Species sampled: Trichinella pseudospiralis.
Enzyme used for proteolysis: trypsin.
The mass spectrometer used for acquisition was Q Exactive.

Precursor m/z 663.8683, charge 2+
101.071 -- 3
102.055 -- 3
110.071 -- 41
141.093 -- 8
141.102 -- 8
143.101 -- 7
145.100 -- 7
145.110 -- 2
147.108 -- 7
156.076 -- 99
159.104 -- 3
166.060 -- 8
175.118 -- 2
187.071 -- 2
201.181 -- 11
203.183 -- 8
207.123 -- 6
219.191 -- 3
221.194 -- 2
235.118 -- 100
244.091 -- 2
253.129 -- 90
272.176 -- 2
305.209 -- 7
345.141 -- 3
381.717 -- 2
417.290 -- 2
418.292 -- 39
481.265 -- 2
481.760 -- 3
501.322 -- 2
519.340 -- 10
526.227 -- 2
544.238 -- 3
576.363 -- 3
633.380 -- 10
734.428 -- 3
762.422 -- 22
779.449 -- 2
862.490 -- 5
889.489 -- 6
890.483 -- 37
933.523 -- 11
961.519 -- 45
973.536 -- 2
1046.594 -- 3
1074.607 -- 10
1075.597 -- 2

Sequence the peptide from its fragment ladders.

The precursor, m/z 663.8683 with charge state 2+, has neutral mass 1325.722 Da.

b ladder, starting at 1.007 for a proton, read from the N-terminus:
b1 418.292: +417.285 = L/I with the terminal +304.21
b2 519.340: +101.048 = T
b3 576.363: +57.023 = G
b4 633.380: +57.017 = G
b5 762.422: +129.042 = E
b6 890.483: +128.061 = Q
b7 961.519: +71.036 = A
b8 1074.607: +113.088 = L/I
Spacing between the final b ion and MH+ minus water: 234.11 = a gap consistent with A + Y, or F + S, or H + P

From these steps alone: (itraq8)-LTGGEQAL<gap 234.11>. L is written for L/I.

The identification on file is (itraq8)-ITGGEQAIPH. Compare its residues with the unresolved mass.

234.11 = PH (calculated 234.112)
Whole peptide: calculated 1325.725 Da, measured 1325.722.

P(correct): 99%
Ions assigned: 101.07 (imm(Q)), 102.06 (imm(E)), 110.07 (imm(H)), 156.08 (y(1)), 187.07 (int GE), 235.12 (y(2)-18), 244.09 (int GGE), 253.13 (y(2)), 305.21 (tag ion), 345.14 (int TGGE), 418.29 (b(1)), 501.32 (b(2)-18), 519.34 (b(2)), 576.36 (b(3)), 633.38 (b(4)), 734.43 (a(5)), 762.42 (b(5)), 862.49 (a(6)), 890.48 (b(6)), 933.52 (a(7)), 961.52 (b(7)), 1074.61 (b(8))